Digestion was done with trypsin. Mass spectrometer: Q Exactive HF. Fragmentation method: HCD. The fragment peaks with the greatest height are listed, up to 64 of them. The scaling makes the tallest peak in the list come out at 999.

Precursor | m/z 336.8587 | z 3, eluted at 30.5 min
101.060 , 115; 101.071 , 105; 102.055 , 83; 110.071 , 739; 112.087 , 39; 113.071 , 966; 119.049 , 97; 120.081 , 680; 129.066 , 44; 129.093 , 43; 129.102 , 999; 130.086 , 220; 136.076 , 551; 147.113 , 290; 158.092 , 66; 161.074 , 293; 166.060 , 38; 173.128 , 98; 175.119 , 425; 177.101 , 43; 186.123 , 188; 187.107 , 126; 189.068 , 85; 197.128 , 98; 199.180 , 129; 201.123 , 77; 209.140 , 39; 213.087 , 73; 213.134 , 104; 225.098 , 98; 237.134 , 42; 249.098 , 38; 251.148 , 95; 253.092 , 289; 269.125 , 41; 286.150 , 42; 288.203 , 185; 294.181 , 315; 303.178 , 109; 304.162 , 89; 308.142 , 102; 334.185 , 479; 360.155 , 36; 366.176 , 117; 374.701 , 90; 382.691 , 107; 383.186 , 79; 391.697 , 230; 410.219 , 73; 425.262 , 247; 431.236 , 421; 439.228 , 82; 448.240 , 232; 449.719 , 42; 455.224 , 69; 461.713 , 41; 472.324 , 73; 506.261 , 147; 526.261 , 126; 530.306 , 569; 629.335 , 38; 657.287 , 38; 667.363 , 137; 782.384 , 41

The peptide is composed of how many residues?
Residue count: 8.

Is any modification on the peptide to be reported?
None to report.

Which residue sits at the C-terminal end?
R, arginine.

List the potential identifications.
LLDHVQQR
Reliability: confident

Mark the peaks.
y1 at 175.119; y2 at 303.178; y3 at 431.236; y4 at 530.306; y5 at 667.363; y5++ at 334.185; y6 at 782.384; y6++ at 391.697; y7++ at 448.240; y1-NH3 at 158.092; y2-NH3 at 286.150; y6-H2O++ at 382.691; y6-NH3++ at 383.186; a2 at 199.180; internal LDH at 366.176; imm(Q) at 101.071; imm(H) at 110.071; imm(R-NH3) at 112.087

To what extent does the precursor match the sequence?
Theoretical m/z = 336.8577, thus error = +3.0 ppm.